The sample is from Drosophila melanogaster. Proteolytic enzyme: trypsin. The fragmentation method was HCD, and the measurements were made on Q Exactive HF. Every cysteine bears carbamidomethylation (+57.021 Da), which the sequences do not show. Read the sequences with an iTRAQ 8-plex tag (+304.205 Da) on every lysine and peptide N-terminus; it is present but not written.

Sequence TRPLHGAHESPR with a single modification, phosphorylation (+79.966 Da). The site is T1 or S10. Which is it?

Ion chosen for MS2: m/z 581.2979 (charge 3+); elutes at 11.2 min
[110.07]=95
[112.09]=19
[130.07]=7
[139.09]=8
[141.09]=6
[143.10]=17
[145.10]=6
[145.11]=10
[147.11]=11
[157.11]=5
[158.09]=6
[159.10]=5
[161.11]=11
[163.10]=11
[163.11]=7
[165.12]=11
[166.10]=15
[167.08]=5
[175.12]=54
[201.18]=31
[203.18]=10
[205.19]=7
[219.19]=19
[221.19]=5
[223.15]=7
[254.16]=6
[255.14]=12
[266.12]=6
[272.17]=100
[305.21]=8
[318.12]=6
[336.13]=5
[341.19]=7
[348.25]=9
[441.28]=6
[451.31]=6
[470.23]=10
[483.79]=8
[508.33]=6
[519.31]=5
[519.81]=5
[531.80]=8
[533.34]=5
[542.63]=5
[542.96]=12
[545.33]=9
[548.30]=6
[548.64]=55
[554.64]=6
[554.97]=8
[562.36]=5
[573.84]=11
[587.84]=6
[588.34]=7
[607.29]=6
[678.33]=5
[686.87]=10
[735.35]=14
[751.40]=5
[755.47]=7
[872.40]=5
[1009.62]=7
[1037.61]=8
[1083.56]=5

The ions b6(2+) at 483.79, b8(2+) at 587.84 and b7 at 1037.61 fit S10 and not T1. The modification resides on S10; written in full, TRPLHGAHES[Phospho]PR.

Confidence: high, 99%
Peak labels:
| m/z | ion |
|---|---|
| 110.07 | Imm-H |
| 112.09 | Imm-R-NH3 |
| 157.11 | y1-H2O |
| 158.09 | y1-NH3 |
| 175.12 | y1 |
| 254.16 | y2-H2O |
| 255.14 | y2-NH3 |
| 266.12 | internal-HGA |
| 272.17 | y2 |
| 341.19 | y3-H3PO4 |
| 470.23 | y4-H3PO4 |
| 483.79 | b6(2+) |
| 519.31 | b7(2+) |
| 519.81 | b7(2+) iso1 |
| 545.33 | b2-NH3 |
| 548.64 | prec-H3PO4(3+) |
| 562.36 | b2 |
| 587.84 | b8(2+) |
| 588.34 | b8(2+) iso1 |
| 607.29 | y5-H3PO4 |
| 678.33 | y6-H3PO4 |
| 686.87 | b10-H3PO4(2+) |
| 735.35 | y7-H3PO4 |
| 755.47 | b4-NH3 |
| 872.40 | y8-H3PO4 |
| 1009.62 | a7 |
| 1037.61 | b7 |